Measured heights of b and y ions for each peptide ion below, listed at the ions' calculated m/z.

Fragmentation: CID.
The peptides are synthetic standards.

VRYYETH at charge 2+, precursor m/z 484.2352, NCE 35
156.077 ... 42 (y1);
256.177 ... 6 (b2);
257.124 ... 43 (y2);
386.167 ... 2 (y3);
406.701 ... 2 (b6 2+);
419.240 ... 3 (b3);
434.701 ... 4 (y6 2+);
549.230 ... 2 (y4);
582.303 ... 8 (b4);
711.346 ... 100 (b5);
712.294 ... 44 (y5);
812.394 ... 77 (b6)

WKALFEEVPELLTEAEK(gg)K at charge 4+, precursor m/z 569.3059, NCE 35
315.182 ... 2 (b2);
323.689 ... 1 (b5 2+);
388.211 ... 4 (b6 2+);
389.251 ... 2 (y2);
410.214 ... 4 (y6 2+);
424.566 ... 21 (y10 3+);
452.732 ... 7 (b7 2+);
457.589 ... 3 (y11 3+);
466.756 ... 2 (y7 2+);
499.303 ... 2 (b4);
500.603 ... 1 (y12 3+);
502.266 ... 10 (b8 2+);
518.293 ... 3 (y3);
543.617 ... 2 (y13 3+);
550.792 ... 2 (b9 2+);
589.330 ... 5 (y4);
615.314 ... 1 (b10 2+);
636.346 ... 100 (y10 2+);
646.371 ... 2 (b5);
671.856 ... 4 (b11 2+);
685.880 ... 5 (y11 2+);
710.037 ... 2 (b17 3+);
718.373 ... 3 (y5);
728.398 ... 2 (b12 2+);
750.401 ... 12 (y12 2+);
775.414 ... 1 (b6);
814.923 ... 4 (y13 2+);
819.421 ... 3 (y6);
904.456 ... 5 (b7);
1003.525 ... 4 (b8)

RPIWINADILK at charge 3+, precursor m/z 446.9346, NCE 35
130.602 ... 2 (y2 2+);
147.113 ... 3 (y1);
187.144 ... 3 (y3 2+);
254.161 ... 35 (b2);
260.197 ... 3 (y2);
277.166 ... 16 (b4 2+);
280.176 ... 2 (y5 2+);
333.708 ... 64 (b5 2+);
337.198 ... 23 (y6 2+);
367.245 ... 13 (b3);
373.281 ... 3 (y3);
390.729 ... 27 (b6 2+);
393.740 ... 21 (y7 2+);
426.248 ... 14 (b7 2+);
483.761 ... 3 (b8 2+);
486.779 ... 9 (y8 2+);
488.308 ... 14 (y4);
540.303 ... 6 (b9 2+);
543.321 ... 45 (y9 2+);
553.325 ... 64 (b4);
559.345 ... 24 (y5);
596.846 ... 13 (b10 2+);
666.409 ... 16 (b5);
673.388 ... 100 (y6);
780.452 ... 2 (b6);
786.472 ... 10 (y7)

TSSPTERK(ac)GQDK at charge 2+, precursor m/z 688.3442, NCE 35
262.140 ... 13 (y2);
276.119 ... 3 (b3);
373.172 ... 3 (b4);
387.217 ... 1 (y6 2+);
390.198 ... 1 (y3);
447.220 ... 10 (y4);
493.749 ... 3 (b9 2+);
550.788 ... 99 (y9 2+);
557.778 ... 4 (b10 2+);
594.304 ... 100 (y10 2+);
603.262 ... 2 (b6);
615.292 ... 17 (b11 2+);
617.325 ... 17 (y5);
637.820 ... 5 (y11 2+);
759.363 ... 12 (b7);
773.426 ... 26 (y6);
902.469 ... 8 (y7);
929.469 ... 12 (b8);
986.490 ... 9 (b9);
1003.517 ... 10 (y8);
1100.569 ... 18 (y9);
1114.549 ... 21 (b10);
1187.601 ... 4 (y10);
1229.576 ... 41 (b11)

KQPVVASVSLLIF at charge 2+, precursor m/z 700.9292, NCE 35
257.161 ... 1 (b2);
279.170 ... 11 (y2);
392.254 ... 2 (y3);
453.282 ... 6 (b4);
505.338 ... 7 (y4);
552.350 ... 27 (b5);
561.848 ... 66 (b11 2+);
592.370 ... 4 (y5);
618.390 ... 100 (b12 2+);
623.388 ... 9 (b6);
691.439 ... 16 (y6);
710.420 ... 2 (b7);
778.471 ... 4 (y7);
809.488 ... 8 (b8);
849.508 ... 4 (y8);
896.520 ... 4 (b9);
948.576 ... 3 (y9);
1009.604 ... 12 (b10);
1122.688 ... 39 (b11);
1144.698 ... 3 (y11)

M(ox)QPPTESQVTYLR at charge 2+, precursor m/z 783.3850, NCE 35
276.101 ... 5 (b2);
451.266 ... 2 (y3);
552.314 ... 3 (y4);
645.838 ... 100 (y11 2+);
651.382 ... 1 (y5);
700.297 ... 2 (b6);
866.473 ... 3 (y7);
995.516 ... 2 (y8);
1014.456 ... 2 (b9);
1115.504 ... 1 (b10);
1193.616 ... 4 (y10);
1290.669 ... 34 (y11)

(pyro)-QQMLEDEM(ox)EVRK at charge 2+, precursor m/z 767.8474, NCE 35
240.098 ... 22 (b2);
303.214 ... 26 (y2);
371.138 ... 100 (b3);
402.282 ... 28 (y3);
404.205 ... 1 (y6 2+);
484.222 ... 40 (b4);
526.240 ... 9 (y8 2+);
531.325 ... 11 (y4);
582.782 ... 31 (y9 2+);
613.265 ... 26 (b5);
648.302 ... 33 (y10 2+);
678.360 ... 18 (y5);
694.795 ... 3 (b11 2+);
712.331 ... 5 (y11 2+);
728.292 ... 30 (b6);
807.403 ... 79 (y6);
857.335 ... 7 (b7);
922.430 ... 84 (y7);
1004.370 ... 11 (b8);
1051.472 ... 44 (y8);
1133.413 ... 9 (b9);
1164.557 ... 6 (y9);
1232.481 ... 7 (b10);
1388.582 ... 12 (b11)

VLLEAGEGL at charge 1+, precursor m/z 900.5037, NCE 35
326.244 ... 3 (b3);
375.187 ... 3 (y4);
446.225 ... 16 (y5);
455.286 ... 8 (b4);
526.324 ... 24 (b5);
575.267 ... 16 (y6);
583.345 ... 22 (b6);
688.351 ... 24 (y7);
712.388 ... 100 (b7);
769.409 ... 62 (b8);
801.435 ... 2 (y8)

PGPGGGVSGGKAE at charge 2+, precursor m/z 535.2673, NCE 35
155.081 ... 2 (b2);
219.098 ... 9 (y2);
309.156 ... 5 (b4);
347.193 ... 3 (y3);
366.177 ... 7 (b5);
404.214 ... 6 (y4);
423.199 ... 5 (b6);
426.222 ... 3 (b11 2+);
458.230 ... 100 (y11 2+);
461.235 ... 58 (y5);
486.741 ... 27 (y12 2+);
522.267 ... 21 (b7);
548.267 ... 28 (y6);
609.299 ... 10 (b8);
647.336 ... 6 (y7);
666.321 ... 11 (b9);
704.357 ... 12 (y8);
723.342 ... 8 (b10);
761.379 ... 12 (y9);
818.400 ... 11 (y10);
851.437 ... 32 (b11);
915.453 ... 31 (y11);
922.474 ... 3 (b12);
972.474 ... 12 (y12)

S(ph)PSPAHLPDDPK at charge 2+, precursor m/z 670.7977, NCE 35
244.166 ... 100 (y2);
265.058 ... 4 (b2);
352.090 ... 3 (b3);
359.193 ... 7 (y3);
385.665 ... 1 (b7 2+);
446.730 ... 1 (y8 2+);
495.256 ... 17 (y9 2+);
520.180 ... 1 (b5);
538.772 ... 77 (y10 2+);
571.272 ... 19 (y5);
587.299 ... 60 (y11 2+);
657.239 ... 5 (b6);
684.356 ... 6 (y6);
770.323 ... 11 (b7);
821.415 ... 3 (y7);
982.403 ... 9 (b9);
989.505 ... 11 (y9);
1097.430 ... 96 (b10)

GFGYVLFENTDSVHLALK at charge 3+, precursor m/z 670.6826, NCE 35
205.097 ... 3 (b2);
262.119 ... 5 (b3);
331.234 ... 1 (y3);
384.242 ... 1 (y7 2+);
425.182 ... 7 (b4);
441.756 ... 1 (y8 2+);
444.318 ... 2 (y4);
492.280 ... 1 (y9 2+);
524.250 ... 15 (b5);
549.301 ... 5 (y10 2+);
581.377 ... 4 (y5);
613.822 ... 7 (y11 2+);
637.334 ... 10 (b6);
680.445 ... 2 (y6);
687.357 ... 37 (y12 2+);
743.899 ... 63 (y13 2+);
767.477 ... 4 (y7);
783.865 ... 1 (b14 2+);
784.403 ... 7 (b7);
793.433 ... 69 (y14 2+);
840.407 ... 3 (b15 2+);
874.965 ... 18 (y15 2+);
875.925 ... 6 (b16 2+);
882.504 ... 4 (y8);
903.475 ... 100 (y16 2+);
913.445 ... 3 (b8);
932.467 ... 3 (b17 2+);
1097.595 ... 1 (y10)

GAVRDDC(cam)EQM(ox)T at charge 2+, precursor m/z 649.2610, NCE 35
267.101 ... 6 (y2);
384.235 ... 5 (b4);
395.159 ... 4 (y3);
499.262 ... 2 (b5);
516.214 ... 6 (b9 2+);
524.202 ... 3 (y4);
585.232 ... 5 (y9 2+);
589.732 ... 100 (b10 2+);
614.289 ... 7 (b6);
684.233 ... 4 (y5);
774.320 ... 9 (b7);
799.260 ... 1 (y6);
903.362 ... 17 (b8);
914.287 ... 4 (y7);
1031.421 ... 29 (b9);
1070.388 ... 2 (y8)

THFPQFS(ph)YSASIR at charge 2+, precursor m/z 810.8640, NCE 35
239.114 ... 19 (b2);
288.203 ... 5 (y2);
375.235 ... 9 (y3);
386.182 ... 96 (b3);
446.272 ... 11 (y4);
483.235 ... 2 (b4);
533.304 ... 15 (y5);
544.716 ... 2 (b8 2+);
569.750 ... 7 (y9 2+);
588.232 ... 9 (b9 2+);
611.294 ... 9 (b5);
618.276 ... 5 (y10 2+);
623.750 ... 16 (b10 2+);
667.266 ... 4 (b11 2+);
691.811 ... 36 (y11 2+);
696.367 ... 28 (y6);
723.808 ... 11 (b12 2+);
758.362 ... 14 (b6);
760.340 ... 7 (y12 2+);
863.366 ... 4 (y7);
925.360 ... 3 (b7);
1010.434 ... 6 (y8);
1138.493 ... 40 (y9);
1175.456 ... 3 (b9);
1235.546 ... 100 (y10);
1246.493 ... 8 (b10);
1382.614 ... 27 (y11);
1446.609 ... 5 (b12)